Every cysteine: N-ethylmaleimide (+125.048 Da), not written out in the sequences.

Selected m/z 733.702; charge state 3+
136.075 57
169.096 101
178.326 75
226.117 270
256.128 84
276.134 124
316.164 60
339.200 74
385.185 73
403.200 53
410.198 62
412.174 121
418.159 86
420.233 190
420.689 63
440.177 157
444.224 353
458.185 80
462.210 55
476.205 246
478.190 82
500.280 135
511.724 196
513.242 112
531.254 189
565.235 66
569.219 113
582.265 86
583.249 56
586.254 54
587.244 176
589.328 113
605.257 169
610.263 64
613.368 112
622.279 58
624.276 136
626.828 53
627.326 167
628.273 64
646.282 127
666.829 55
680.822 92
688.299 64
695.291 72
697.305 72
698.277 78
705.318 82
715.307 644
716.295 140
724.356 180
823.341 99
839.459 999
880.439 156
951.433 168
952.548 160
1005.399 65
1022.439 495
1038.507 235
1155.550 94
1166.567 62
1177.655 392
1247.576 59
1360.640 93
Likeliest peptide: HHYEQQQAPQLPEIPVER
Posterior probability: 90%
Modified residues: none
Monoisotopic mass: 2198.0869 Da
Observed mass: 2198.084 Da
Order not shown by the fragments: H1-Q5, P9-Q10, P12-E13, P15-R18
Fragment matches: 500.28 y4+ | 613.37 y5+ | 839.46 y7+ | 420.23 y7++ | 952.55 y8+ | 1177.66 y10+ | 589.33 y10++ | 695.29 b5+ | 823.34 b6+ | 412.17 b6++ | 476.21 b7++ | 1022.44 b8+ | 511.72 b8++ | 624.28 b10++ | 1360.64 b11+ | 680.82 b11++ | 1005.40 b8-NH3+ | 410.20 a3+ | 169.10 int AP | 226.12 int PQ | 339.20 int PQL | 136.08 imm. Y

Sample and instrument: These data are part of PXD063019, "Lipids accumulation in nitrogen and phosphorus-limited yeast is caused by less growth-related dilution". Organisms in this study: Yarrowia lipolytica and Rhodotorula toruloides. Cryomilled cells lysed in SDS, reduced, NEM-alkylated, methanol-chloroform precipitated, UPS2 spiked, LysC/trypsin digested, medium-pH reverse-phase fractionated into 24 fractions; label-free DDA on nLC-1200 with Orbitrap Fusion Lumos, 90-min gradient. For digestion, trypsin was used. Fragmentation was carried out by HCD.